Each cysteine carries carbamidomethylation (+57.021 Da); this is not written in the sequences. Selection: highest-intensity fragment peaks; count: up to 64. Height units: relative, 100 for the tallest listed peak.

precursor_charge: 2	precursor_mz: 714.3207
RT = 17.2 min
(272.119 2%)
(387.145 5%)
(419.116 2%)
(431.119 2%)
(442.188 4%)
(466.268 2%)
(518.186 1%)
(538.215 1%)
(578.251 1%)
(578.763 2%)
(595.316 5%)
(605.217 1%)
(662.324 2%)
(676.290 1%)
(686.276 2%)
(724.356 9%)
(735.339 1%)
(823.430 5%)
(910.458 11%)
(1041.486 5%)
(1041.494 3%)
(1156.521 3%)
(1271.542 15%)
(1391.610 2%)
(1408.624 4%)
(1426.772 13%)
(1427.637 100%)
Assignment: GVDDMSVEEYRK
Assignment confidence: confident
Close rivals: none close
Mods: none; Calculated mass: 1426.6398 Da; Error: -9.1 ppm; Intensity explained: 82%; Bond coverage: 8 of 11; Measured neutral mass: 1426.627 Da
Marked peaks:
(272.119 2%) [b(3)]
(387.145 5%) [b(4)]
(419.116 2%) [unassigned]
(431.119 2%) [unassigned]
(442.188 4%) [unassigned]
(466.268 2%) [y(3)]
(518.186 1%) [b(5)]
(538.215 1%) [unassigned]
(578.251 1%) [internal-EEYR]
(578.763 2%) [y(9)^2]
(595.316 5%) [y(4)]
(605.217 1%) [b(6)]
(662.324 2%) [unassigned]
(676.290 1%) [unassigned]
(686.276 2%) [b(7)-H2O]
(724.356 9%) [y(5)]
(735.339 1%) [unassigned]
(823.430 5%) [y(6)]
(910.458 11%) [y(7)]
(1041.486 5%) [unassigned]
(1041.494 3%) [y(8)]
(1156.521 3%) [y(9)]
(1271.542 15%) [y(10)]
(1391.610 2%) [unassigned]
(1408.624 4%) [unassigned]
(1426.772 13%) [unassigned]
(1427.637 100%) [prec]

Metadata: The proteins underwent trypsin digestion.